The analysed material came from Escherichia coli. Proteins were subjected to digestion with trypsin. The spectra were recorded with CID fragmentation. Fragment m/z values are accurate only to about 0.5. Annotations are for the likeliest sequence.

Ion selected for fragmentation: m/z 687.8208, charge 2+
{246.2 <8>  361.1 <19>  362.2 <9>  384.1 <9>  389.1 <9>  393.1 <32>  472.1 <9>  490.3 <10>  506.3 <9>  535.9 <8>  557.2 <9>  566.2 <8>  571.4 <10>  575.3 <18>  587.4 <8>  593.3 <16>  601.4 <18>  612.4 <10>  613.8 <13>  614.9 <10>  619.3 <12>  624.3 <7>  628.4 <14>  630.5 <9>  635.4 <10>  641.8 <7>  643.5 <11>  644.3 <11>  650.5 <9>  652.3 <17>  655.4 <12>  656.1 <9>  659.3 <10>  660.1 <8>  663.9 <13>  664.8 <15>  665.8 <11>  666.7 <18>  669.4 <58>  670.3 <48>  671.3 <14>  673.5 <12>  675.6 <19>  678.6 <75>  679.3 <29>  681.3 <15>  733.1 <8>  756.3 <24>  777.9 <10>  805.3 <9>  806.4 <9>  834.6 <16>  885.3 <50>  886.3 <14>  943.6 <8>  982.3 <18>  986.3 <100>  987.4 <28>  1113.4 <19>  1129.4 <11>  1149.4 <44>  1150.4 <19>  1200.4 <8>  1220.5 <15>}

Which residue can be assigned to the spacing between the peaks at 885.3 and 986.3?
Spacing 101.0 -> threonine (T), residue mass 101.0.

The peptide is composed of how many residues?
The peptide has 12 residues.

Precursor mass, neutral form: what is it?
1373.627 Da, i.e. (m/z − 1.00728) × 2.

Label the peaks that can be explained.
246.2 is y2 | 361.1 is a4 | 389.1 is b4 | 393.1 is y3 | 472.1 is b5-H2O | 490.3 is b5 | 506.3 is y4 | 566.2 is y9-H2O(2+) | 575.3 is y9(2+) or y5-H2O | 593.3 is y5 | 619.3 is b6 | 659.3 is y11(2+) | 678.6 is p-H2O(2+) | 756.3 is y6 | 885.3 is y7 | 886.3 is y7 M+1 | 982.3 is b9 | 986.3 is y8 | 987.4 is y8 M+1 | 1129.4 is b10 | 1149.4 is y9 | 1150.4 is y9 M+1 | 1200.4 is b11 | 1220.5 is y10

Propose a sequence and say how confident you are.
GPAYTEM[Dioxidation]SLFAR, very likely

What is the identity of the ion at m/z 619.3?
The peak at m/z 619.3 is the ion b6, which here means the first 6 residues (GPAYTE), charge 1+.

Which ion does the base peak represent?
The identity of the m/z 986.3 peak is y8: the last 8 residues (TEMSLFAR), charge 1+.

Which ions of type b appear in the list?
b4, b5, b6, b9, b10 and b11.